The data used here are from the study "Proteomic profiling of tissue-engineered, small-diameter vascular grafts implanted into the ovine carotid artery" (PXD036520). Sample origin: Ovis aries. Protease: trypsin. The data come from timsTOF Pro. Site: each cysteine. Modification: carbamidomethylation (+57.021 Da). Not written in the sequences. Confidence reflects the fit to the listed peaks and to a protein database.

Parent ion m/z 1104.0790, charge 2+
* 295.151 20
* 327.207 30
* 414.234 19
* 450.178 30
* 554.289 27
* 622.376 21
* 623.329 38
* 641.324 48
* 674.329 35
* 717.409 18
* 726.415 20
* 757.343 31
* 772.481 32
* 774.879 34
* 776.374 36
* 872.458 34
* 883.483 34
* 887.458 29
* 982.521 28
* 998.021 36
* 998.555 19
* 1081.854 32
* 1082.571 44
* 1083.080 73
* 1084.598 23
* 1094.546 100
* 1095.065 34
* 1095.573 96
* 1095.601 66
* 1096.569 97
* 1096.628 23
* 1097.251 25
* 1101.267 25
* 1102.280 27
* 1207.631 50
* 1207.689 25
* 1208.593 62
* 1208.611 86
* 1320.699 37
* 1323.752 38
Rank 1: no confident match